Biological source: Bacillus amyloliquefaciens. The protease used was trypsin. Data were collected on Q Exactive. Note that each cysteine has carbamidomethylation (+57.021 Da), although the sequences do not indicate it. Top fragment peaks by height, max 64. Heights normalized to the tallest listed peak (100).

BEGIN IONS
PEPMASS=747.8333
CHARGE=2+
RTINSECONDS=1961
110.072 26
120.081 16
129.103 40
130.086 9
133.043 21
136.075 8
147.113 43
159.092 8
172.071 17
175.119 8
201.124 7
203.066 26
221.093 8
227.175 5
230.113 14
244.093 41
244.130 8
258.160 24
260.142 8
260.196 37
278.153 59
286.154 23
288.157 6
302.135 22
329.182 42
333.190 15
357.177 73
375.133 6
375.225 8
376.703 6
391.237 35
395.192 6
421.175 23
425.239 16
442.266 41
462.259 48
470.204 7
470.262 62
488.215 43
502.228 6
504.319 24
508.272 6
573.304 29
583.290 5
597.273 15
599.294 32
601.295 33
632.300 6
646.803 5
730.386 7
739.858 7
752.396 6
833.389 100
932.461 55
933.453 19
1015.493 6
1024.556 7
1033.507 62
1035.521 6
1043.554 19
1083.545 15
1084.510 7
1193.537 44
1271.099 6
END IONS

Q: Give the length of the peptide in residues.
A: 13 amino acid residues.

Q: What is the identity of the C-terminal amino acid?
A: Arginine, written R.

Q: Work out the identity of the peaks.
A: y(1) (175.12), y(3) (333.19), y(5) (599.29), y(7) (833.39), y(8) (932.46), y(9) (1033.51), y(10) (1193.54), y(10)++ (597.27), y(11)++ (646.80), b(2) (203.07), b(3) (302.14), y(9)-H2O (1015.49), internal-TVS (288.16), internal-DVC (375.13), imm H (110.07), imm F (120.08), imm C(cam) (133.04)

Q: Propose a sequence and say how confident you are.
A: {"SDVCTVSFHETGR": "99%"}

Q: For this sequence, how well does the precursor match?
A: From the calculated m/z, 747.8357, an error of -3.2 ppm follows.